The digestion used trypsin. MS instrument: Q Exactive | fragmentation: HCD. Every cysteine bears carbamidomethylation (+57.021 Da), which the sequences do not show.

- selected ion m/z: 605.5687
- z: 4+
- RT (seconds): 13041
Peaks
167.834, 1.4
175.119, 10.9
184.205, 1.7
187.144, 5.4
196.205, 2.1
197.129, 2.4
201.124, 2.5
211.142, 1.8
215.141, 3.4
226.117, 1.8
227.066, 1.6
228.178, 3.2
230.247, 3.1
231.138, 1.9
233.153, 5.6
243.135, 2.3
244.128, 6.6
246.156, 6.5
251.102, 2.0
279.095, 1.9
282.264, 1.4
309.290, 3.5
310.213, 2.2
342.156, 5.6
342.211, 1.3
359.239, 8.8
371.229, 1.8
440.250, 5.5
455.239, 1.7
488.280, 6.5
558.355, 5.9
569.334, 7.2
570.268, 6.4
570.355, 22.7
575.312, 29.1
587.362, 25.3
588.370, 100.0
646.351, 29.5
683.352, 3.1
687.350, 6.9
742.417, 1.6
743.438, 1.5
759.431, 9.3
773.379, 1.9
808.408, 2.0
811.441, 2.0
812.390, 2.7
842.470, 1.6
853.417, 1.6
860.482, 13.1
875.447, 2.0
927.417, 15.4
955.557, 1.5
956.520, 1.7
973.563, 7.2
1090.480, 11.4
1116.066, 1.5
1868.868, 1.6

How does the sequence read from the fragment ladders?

Precursor m/z 605.5687 at 4+ works out to 2418.246 Da neutral mass.

y ions: C-terminus first, starting mass water plus a proton (19.018):
y1 175.119: +156.101 = R
y2 246.156: +71.037 = A
y3 359.239: +113.083 = L/I
y4 488.280: +129.041 = E
y5 575.312: +87.032 = S
y6 646.351: +71.039 = A
y7 759.431: +113.080 = L/I
y8 860.482: +101.051 = T
y9 973.563: +113.081 = L/I
The last y ion falls 1445.69 short of MH+, which corresponds to a gap, left open

Stepping through the b ions from the N-terminus, beginning from a proton (1.007):
b ion 342.156: +341.149 = a gap, left open
b ion 455.239: +113.083 = L/I
b ion 570.268: +115.029 = D
b ion 683.352: +113.084 = L/I
b ion 812.390: +129.038 = E
b ion 927.417: +115.027 = D
b ion 1090.480: +163.063 = Y

b 1090.480 plus y 973.563 differs from the neutral mass plus two protons by 356.22 = a gap, left open

Partial sequence: [gap 341.149]LDLEDY[gap 356.22]LTLASELAR. Read L as L or I.

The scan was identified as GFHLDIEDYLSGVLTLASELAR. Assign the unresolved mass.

The gap of 341.149 is GFH, calculated 341.149.
The gap of 356.22 is LSGV, calculated 356.206.
The peptide's calculated mass is 2418.243 Da.

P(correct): 99%
Peak identities: 175.119 is y1, 201.124 is internal LS, 226.117 is internal SGV-H2O, 243.135 is internal IE, 244.128 is internal SGV, 246.156 is y2, 251.102 is internal DY-CO, 279.095 is internal DY, 342.156 is b3, 342.211 is y3-NH3, 359.239 is y3, 371.229 is internal GVLT, 455.239 is b4, 488.280 is y4, 570.268 is b5, 575.312 is y5, 646.351 is y6, 683.352 is b6, 742.417 is y7-NH3, 759.431 is y7, 812.390 is b7, 842.470 is y8-H2O, 860.482 is y8, 927.417 is b8, 955.557 is y9-H2O, 973.563 is y9, 1090.480 is b9